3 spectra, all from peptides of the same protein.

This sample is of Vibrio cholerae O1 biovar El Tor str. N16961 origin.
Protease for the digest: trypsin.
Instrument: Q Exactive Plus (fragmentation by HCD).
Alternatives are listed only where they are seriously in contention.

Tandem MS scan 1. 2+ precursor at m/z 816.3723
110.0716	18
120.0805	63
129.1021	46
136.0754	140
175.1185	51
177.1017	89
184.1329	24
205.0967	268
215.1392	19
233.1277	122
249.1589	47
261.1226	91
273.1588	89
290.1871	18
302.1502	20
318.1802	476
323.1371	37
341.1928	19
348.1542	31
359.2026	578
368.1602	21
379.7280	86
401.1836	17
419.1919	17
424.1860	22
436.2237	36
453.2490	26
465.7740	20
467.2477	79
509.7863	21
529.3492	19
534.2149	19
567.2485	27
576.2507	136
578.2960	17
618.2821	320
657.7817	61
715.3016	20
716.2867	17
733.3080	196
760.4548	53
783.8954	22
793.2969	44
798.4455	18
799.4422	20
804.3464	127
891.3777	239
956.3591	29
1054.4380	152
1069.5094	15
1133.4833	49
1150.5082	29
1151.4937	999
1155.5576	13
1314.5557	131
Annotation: 120.08 is imm(F), 136.08 is imm(Y), 175.12 is y1, 177.10 is a2, 205.10 is b2, 233.13 is internal YP-28, 261.12 is internal YP, 290.19 is a3, 318.18 is b3, 341.19 is y3-18, 348.15 is internal PYS, 359.20 is y3, 419.19 is internal PYSA, 424.19 is internal YPY, 534.21 is internal PYSAN[Deamidated], 567.25 is y11-18^2+, 576.25 is y11^2+, 578.30 is b5, 618.28 is y6, 657.78 is y12^2+, 715.30 is y7-18, 716.29 is y7-17, 733.31 is y7, 804.35 is y8, 891.38 is y9, 1054.44 is y10, 1133.48 is y11-18, 1151.49 is y11, 1314.56 is y12
Suggested sequence: GFIYPYSAN[Deamidated]GSDPSR
Confidence: very strong, 99%

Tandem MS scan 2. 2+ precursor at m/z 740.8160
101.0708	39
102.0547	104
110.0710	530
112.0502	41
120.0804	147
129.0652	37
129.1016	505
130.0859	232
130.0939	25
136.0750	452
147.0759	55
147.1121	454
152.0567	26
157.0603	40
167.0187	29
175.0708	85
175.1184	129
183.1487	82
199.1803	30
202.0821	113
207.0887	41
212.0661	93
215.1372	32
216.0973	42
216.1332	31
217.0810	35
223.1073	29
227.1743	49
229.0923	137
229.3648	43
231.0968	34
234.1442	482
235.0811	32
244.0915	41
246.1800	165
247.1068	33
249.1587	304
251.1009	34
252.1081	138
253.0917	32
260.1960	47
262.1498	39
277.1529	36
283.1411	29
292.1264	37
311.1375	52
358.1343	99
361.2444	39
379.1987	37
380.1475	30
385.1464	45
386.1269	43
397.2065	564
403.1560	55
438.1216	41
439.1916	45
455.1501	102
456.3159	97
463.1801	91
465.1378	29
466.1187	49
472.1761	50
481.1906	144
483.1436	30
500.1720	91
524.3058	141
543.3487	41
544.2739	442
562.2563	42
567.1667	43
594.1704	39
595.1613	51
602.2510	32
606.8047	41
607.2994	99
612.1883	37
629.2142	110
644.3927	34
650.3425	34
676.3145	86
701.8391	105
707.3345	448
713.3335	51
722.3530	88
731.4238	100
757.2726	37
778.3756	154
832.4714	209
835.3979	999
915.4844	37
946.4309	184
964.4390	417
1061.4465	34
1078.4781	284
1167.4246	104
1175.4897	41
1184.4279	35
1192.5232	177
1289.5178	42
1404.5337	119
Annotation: 101.07 is internal GA-28, 102.05 is imm(E), 120.08 is imm(F), 129.07 is internal GA, 129.10 is y1-18, 130.09 is y1-17, 136.08 is imm(Y), 147.08 is a2, 147.11 is y1, 157.06 is b2-18, 175.07 is b2, 202.08 is internal SN, 216.10 is internal NE-28, 216.13 is y2-18, 223.11 is internal YS-28, 229.09 is internal NN, 234.14 is y2, 244.09 is internal NE, 251.10 is internal YS, 283.14 is internal YF-28, 292.13 is internal GAY, 311.14 is internal YF, 358.13 is internal NNE, 379.20 is y3-18, 385.15 is b4-18, 386.13 is b4-17, 397.21 is y3, 403.16 is b4, 472.18 is internal NNNE, 500.17 is b5-17, 544.27 is y4, 629.21 is b6-17, 707.33 is y5, 757.27 is b8-17, 778.38 is y6, 835.40 is y7, 946.43 is y8-18, 964.44 is y8, 1061.45 is y9-17, 1078.48 is y9, 1175.49 is y10-17, 1192.52 is y10
Suggested sequence: SSNNNEGAYFYSK
Confidence: very strong, 99%

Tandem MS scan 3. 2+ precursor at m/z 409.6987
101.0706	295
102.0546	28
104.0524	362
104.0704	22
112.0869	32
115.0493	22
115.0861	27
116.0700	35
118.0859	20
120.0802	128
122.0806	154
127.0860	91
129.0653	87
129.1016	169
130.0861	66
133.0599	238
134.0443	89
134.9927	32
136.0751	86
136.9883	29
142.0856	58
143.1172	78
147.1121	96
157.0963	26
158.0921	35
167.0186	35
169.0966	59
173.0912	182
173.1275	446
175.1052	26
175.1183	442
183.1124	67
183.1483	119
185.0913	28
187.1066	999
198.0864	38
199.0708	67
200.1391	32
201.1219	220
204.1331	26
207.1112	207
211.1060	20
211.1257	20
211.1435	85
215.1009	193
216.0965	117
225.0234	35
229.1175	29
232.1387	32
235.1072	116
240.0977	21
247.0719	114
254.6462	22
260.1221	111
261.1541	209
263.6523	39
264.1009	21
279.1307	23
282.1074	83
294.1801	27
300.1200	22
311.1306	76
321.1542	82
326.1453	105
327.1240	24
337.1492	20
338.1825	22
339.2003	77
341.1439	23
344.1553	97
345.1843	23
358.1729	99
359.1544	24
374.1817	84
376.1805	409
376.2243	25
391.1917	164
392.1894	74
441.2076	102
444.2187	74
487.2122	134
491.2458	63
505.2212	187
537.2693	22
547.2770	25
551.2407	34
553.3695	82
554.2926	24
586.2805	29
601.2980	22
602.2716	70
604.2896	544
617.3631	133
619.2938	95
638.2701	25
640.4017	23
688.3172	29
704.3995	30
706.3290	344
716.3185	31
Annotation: 102.05 is imm(E), 129.10 is y1-18, 130.09 is y1-17, 147.11 is y1, 187.11 is a2, 204.13 is y2, 215.10 is b2, 261.15 is y3, 358.17 is y4-18, 359.15 is y4-17, 376.18 is y4, 487.21 is y5-18, 505.22 is y5, 586.28 is y6-18, 604.29 is y6
Suggested sequence: DVVEN[Deamidated]GGK
Confidence: very strong, 99%

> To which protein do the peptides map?
DUF3466 family protein (VC_1485, Q9KRZ8).

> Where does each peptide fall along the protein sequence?
SSNNNEGAYFYSK (233-245), DVVENGGK (280-287), GFIYPYSANGSDPSR (433-447).

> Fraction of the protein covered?
A total of 36 of 564 residues (6%).